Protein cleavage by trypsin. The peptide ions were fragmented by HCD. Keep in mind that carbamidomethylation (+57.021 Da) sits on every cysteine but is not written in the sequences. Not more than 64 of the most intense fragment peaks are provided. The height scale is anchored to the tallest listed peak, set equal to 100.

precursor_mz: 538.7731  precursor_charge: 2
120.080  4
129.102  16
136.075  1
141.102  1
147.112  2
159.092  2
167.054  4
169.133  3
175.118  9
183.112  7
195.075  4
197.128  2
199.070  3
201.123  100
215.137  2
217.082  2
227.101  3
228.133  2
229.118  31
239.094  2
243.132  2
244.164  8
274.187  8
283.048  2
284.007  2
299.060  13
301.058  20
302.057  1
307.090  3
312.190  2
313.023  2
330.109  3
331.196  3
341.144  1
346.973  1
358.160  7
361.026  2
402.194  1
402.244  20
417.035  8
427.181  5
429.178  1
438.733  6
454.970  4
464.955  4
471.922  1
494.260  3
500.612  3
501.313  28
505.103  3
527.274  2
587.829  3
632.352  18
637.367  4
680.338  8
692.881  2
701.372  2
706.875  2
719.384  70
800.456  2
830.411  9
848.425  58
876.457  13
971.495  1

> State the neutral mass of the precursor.
First m/z − 1.00728, then × 2: 1075.532 Da.

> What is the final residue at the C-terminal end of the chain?
R, arginine.

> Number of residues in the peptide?
It has 9 residues.

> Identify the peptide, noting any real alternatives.
DLESMVQVR (firm, 99%)

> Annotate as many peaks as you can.
175.12  y(1)
274.19  y(2)
402.24  y(3)
501.31  y(4)
632.35  y(5)
719.38  y(6)
848.43  y(7)
229.12  b(2)
358.16  b(3)
701.37  y(6)-18
830.41  y(7)-18
427.18  b(4)-18
201.12  a(2)
199.07  int. ES-18
215.14  int. LE-28
217.08  int. ES
228.13  int. VQ
243.13  int. LE